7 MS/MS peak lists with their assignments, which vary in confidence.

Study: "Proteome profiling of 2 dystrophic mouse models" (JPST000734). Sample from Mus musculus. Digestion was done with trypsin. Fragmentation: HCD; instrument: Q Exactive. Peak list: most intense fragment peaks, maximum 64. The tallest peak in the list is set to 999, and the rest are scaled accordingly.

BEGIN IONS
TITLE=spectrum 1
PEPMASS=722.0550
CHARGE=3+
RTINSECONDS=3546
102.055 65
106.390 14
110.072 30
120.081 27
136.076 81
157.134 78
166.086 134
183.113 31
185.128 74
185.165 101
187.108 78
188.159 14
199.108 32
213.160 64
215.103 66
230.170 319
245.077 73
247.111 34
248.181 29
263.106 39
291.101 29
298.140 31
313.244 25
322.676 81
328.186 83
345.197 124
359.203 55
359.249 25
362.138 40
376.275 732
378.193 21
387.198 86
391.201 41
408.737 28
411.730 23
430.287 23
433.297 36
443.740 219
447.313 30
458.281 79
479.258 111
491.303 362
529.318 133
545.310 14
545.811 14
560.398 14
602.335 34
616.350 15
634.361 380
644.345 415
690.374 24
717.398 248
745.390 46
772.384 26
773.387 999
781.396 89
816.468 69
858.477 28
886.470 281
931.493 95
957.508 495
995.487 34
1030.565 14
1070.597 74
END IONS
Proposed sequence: [TMT6plex]-DLADELALVDVM[Oxidation]E[Methyl]DK[TMT6plex]
Match confidence: good
Other possibilities: none
Species: Mus musculus | Residues whose order the peaks leave open: D10-V11
Annotation: 773.387 -> b5, 376.275 -> y1, 957.508 -> b7, 644.345 -> b4, 634.361 -> y3, 491.303 -> y2, 230.170 -> tag ion, 886.470 -> b6, 717.398 -> y4-CH4SO, 529.318 -> b3, 345.197 -> b1, 185.165 -> int(LV-CO), 931.493 -> y6-CH4SO, 781.396 -> y4, 328.186 -> int(LVD), 458.281 -> b2, 187.108 -> int(VD-CO), 157.134 -> int(LA-CO), 185.128 -> int(LA), 1070.597 -> b8, 245.077 -> int(DE), 816.468 -> y5-CH4SO, 215.103 -> int(VD), 102.055 -> immonium E, 213.160 -> int(LV), 359.203 -> y4-CH4SO++, 745.390 -> a5, 391.201 -> y4++, 362.138 -> int(DVM[Oxidation]), 263.106 -> int(M[Oxidation]E[Methyl]-CO), 995.487 -> y6, 247.111 -> int(VM[Oxidation]), 291.101 -> int(M[Oxidation]E[Methyl]), 858.477 -> a6, 359.249 -> y1-NH3, 430.287 -> a2, 616.350 -> y3-H2O, 1030.565 -> y7-CH4SO

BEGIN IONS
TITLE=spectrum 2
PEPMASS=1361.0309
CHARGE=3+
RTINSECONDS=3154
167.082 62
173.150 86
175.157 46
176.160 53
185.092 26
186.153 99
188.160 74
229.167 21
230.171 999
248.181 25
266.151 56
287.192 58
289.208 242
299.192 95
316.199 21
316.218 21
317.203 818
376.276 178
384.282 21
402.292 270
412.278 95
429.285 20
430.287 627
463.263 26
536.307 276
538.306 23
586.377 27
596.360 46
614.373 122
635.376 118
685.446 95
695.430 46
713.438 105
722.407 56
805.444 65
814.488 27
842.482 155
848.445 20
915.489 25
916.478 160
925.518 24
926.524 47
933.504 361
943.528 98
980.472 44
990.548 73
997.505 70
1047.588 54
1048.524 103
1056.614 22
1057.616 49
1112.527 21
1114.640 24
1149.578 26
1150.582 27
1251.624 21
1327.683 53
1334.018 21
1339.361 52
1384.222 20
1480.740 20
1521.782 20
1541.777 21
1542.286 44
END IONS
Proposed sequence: [TMT6plex]-SLPSVETLGC[Carbamidomethyl]TSVIC[Carbamidomethyl]SDK[TMT6plex]TGTLTTN[Deamidated]QM[Oxidation]SVC[Carbamidomethyl]K[TMT6plex] at M+2
Match confidence: good
Other possibilities: none
Species: Mus musculus | Residues whose order the peaks leave open: P3-S4, G9-T24, Q26-M27
Annotation: 230.171 -> tag ion, 317.203 -> b1, 430.287 -> b2, 933.504 -> y6-CH4SO, 536.307 -> y2, 402.292 -> a2, 289.208 -> a1, 376.276 -> y1, 842.482 -> b6, 614.373 -> b4, 635.376 -> y3, 713.438 -> b5, 1048.524 -> y7-CH4SO, 943.528 -> b7, 412.278 -> b2-H2O, 685.446 -> a5, 997.505 -> y6, 805.444 -> y5-CH4SO, 167.082 -> int(PS-H2O), 722.407 -> y4, 1057.616 -> b8 iso1, 926.524 -> b7-H2O iso1, 596.360 -> b4-H2O, 695.430 -> b5-H2O, 980.472 -> y6-NH3, 1542.286 -> b25++ iso1, 586.377 -> a4, 1150.582 -> y8-CH4SO iso1, 814.488 -> a6, 185.092 -> int(PS), 1149.578 -> y8-CH4SO, 925.518 -> b7-H2O, 1056.614 -> b8, 1112.527 -> y7, 1251.624 -> y18-NH3++, 1541.777 -> b25++, 1521.782 -> y12-CH4SO

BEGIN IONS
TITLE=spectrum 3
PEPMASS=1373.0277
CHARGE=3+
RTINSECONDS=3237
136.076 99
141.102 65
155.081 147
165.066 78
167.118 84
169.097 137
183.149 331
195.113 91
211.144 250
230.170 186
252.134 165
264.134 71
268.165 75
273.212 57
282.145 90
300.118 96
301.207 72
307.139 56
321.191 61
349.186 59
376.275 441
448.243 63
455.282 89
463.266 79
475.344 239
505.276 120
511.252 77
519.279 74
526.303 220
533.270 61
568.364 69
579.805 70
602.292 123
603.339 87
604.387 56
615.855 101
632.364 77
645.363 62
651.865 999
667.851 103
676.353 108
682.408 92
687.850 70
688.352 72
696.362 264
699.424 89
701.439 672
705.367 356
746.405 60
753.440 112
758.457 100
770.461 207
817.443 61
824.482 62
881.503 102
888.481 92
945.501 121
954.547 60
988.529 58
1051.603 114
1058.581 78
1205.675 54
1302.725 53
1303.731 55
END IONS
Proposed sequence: [TMT6plex]-AM[Oxidation]AINAAGIGPPSEPSDPAVAGDPIYPP[Oxidation]GPPSC[Carbamidomethyl]PEVK[TMT6plex]
Match confidence: speculative
Other possibilities: [TMT6plex]-AM[Oxidation]AINAAGIGPPSEPSDPAVAGDPIYPPGP[Oxidation]PSC[Carbamidomethyl]PEVK[TMT6plex] [speculative]; [TMT6plex]-AM[Oxidation]AINAAGIGPPSEPSDPAVAGDPIYPPGPP[Oxidation]SC[Carbamidomethyl]PEVK[TMT6plex] [speculative]
Annotation (first sequence): 701.439 -> y4, 376.275 -> y1, 705.367 -> y11++, 696.362 -> y11-H2O++, 475.344 -> y2, 230.170 -> tag ion, 252.134 -> int(GPP), 945.501 -> b8, 1051.603 -> b10-CH4SO, 753.440 -> b6-CH4SO, 881.503 -> b8-CH4SO, 136.076 -> immonium Y, 300.118 -> int(PSD), 682.408 -> b5-CH4SO, 888.481 -> b7, 282.145 -> int(PPS), 455.282 -> b3-CH4SO, 1058.581 -> b9, 511.252 -> int(PAVAGD), 632.364 -> b4, 268.165 -> int(IGP), 519.279 -> b3, 301.207 -> b1, 264.134 -> int(PPS-H2O), 568.364 -> b4-CH4SO, 448.243 -> b2, 824.482 -> b7-CH4SO, 817.443 -> b6, 746.405 -> b5, 273.212 -> a1, 604.387 -> y3

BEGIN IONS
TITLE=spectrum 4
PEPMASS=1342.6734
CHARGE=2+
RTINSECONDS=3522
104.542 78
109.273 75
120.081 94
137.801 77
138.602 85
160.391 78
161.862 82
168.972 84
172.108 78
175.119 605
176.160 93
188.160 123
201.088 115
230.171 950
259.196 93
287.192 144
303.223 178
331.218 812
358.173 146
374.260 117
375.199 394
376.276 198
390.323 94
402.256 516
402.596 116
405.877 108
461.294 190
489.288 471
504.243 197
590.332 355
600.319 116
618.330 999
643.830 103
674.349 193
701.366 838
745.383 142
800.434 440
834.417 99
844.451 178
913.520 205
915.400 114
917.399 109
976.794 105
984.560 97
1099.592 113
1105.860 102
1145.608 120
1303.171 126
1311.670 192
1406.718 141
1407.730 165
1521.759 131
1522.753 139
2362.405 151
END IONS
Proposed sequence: [TMT6plex]-TASEM[Oxidation]VLADDNFSTIVAAVEE[Methyl]GR
Match confidence: good
Other possibilities: none
Residues whose order the peaks leave open: M5-D9, N11-F12, S13-I15, A18-V19, E21-G22
Annotation: 618.330 -> b4, 230.171 -> tag ion, 701.366 -> b5-CH4SO, 331.218 -> b1, 175.119 -> y1, 402.256 -> b2, 489.288 -> b3, 800.434 -> b6-CH4SO, 375.199 -> y3, 590.332 -> a4, 913.520 -> b7-CH4SO, 504.243 -> y4, 674.349 -> y6, 461.294 -> a3, 303.223 -> a1, 844.451 -> y8, 1407.730 -> y13 iso1, 358.173 -> y3-NH3, 745.383 -> y7, 1406.718 -> y13, 1522.753 -> y14 iso1, 1521.759 -> y14, 1145.608 -> y11, 374.260 -> a2, 600.319 -> b4-H2O, 201.088 -> int(E[Methyl]G), 984.560 -> b8-CH4SO, 120.081 -> immonium F

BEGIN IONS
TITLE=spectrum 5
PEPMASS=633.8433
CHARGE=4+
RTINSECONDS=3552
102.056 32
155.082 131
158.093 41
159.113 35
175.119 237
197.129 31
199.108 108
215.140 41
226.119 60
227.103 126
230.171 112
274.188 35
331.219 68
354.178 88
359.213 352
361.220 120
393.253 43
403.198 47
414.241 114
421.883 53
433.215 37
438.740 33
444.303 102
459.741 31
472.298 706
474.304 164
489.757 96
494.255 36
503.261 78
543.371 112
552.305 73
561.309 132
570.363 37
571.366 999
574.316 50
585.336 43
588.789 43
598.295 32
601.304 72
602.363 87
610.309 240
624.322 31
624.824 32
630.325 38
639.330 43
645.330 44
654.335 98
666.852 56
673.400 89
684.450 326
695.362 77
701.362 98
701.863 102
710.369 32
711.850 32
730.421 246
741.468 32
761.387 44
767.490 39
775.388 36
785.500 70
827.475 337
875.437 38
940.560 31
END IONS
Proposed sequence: [TMT6plex]-ELVITPEVDLSEIPGAQISVR with a calcium ion in place of two protons (+37.947 Da) (unlocalised)
Match confidence: good
Other possibilities: none
Species: Mus musculus
Annotation: 571.366 -> b3, 472.298 -> b2, 359.213 -> b1, 827.475 -> y8, 684.450 -> b4, 730.421 -> y7, 175.119 -> y1, 474.304 -> y4, 155.082 -> int(PG), 227.103 -> int(PE), 361.220 -> y3, 414.241 -> y8++, 230.171 -> tag ion, 543.371 -> a3, 199.108 -> int(TP), 444.303 -> a2, 654.335 -> y12++, 673.400 -> y6, 354.178 -> int(PGAQ), 602.363 -> y5, 785.500 -> b5, 331.219 -> a1, 226.119 -> int(PGA), 761.387 -> y14++, 645.330 -> y12-H2O++, 588.789 -> y11-H2O++, 585.336 -> y5-NH3, 158.093 -> y1-NH3, 215.140 -> int(IT), 767.490 -> b5-H2O, 274.188 -> y2, 102.056 -> immonium E, 711.850 -> y13++, 940.560 -> y9, 197.129 -> int(IT-H2O)

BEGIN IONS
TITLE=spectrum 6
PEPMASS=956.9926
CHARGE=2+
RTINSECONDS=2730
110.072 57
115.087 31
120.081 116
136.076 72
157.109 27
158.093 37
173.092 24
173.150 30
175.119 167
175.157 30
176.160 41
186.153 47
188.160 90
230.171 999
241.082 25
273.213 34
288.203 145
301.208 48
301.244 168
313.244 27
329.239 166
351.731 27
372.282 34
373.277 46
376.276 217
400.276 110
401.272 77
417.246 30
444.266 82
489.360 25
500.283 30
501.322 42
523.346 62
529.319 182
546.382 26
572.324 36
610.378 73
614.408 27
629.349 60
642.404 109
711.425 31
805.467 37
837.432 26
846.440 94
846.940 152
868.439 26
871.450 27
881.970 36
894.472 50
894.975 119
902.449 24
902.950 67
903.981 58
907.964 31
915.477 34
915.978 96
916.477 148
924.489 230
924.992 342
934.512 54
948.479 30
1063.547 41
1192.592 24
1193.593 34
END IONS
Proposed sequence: [TMT6plex]-VAELYEEEM[Oxidation]RELR at M+1
Match confidence: firm
Other possibilities: none
Species: Mus musculus | Residues whose order the peaks leave open: M9-R10
Annotation: 230.171 -> tag ion, 924.992 -> prec-CH4SO++ iso1, 924.489 -> prec-CH4SO++, 529.319 -> b3, 301.244 -> a1, 175.119 -> y1, 329.239 -> b1, 288.203 -> y2, 400.276 -> b2, 642.404 -> b4, 136.076 -> immonium Y, 934.512 -> b6, 501.322 -> a3, 1063.547 -> b7, 158.093 -> y1-NH3, 805.467 -> b5, 372.282 -> a2, 1193.593 -> b8 iso1, 417.246 -> y3, 614.408 -> a4, 157.109 -> y1-H2O, 1192.592 -> b8

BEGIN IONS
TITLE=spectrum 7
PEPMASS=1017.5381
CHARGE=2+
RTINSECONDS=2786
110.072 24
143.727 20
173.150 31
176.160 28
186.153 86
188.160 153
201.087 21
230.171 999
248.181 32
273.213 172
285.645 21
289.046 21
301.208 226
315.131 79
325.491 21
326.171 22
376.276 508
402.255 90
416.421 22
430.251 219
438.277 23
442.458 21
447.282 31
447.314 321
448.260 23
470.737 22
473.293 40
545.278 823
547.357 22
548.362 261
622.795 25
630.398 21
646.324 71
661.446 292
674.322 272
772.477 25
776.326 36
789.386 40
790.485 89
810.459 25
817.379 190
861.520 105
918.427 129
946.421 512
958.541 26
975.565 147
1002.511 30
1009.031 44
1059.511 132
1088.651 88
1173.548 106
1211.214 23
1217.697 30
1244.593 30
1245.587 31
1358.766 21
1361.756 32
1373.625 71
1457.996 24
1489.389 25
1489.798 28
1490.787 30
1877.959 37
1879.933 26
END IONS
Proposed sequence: [TMT6plex]-AEDEE[Methyl]EINAELTAK[TMT6plex]
Match confidence: good
Other possibilities: none
Residues whose order the peaks leave open: none
Annotation: 230.171 -> tag ion, 545.278 -> b3, 946.421 -> b6, 376.276 -> y1, 447.314 -> y2, 661.446 -> y4, 674.322 -> b4, 548.362 -> y3, 301.208 -> b1, 430.251 -> b2, 817.379 -> b5, 273.213 -> a1, 975.565 -> y7, 1059.511 -> b7, 918.427 -> a6, 1173.548 -> b8, 861.520 -> y6, 402.255 -> a2, 790.485 -> y5, 1088.651 -> y8, 315.131 -> int(NAE), 646.324 -> a4, 1373.625 -> b10, 1009.031 -> prec-NH3++, 789.386 -> a5, 1245.587 -> b9 iso1, 1217.697 -> y9, 1244.593 -> b9, 1489.798 -> y11, 958.541 -> y7-NH3, 772.477 -> y5-H2O, 201.087 -> int(AE)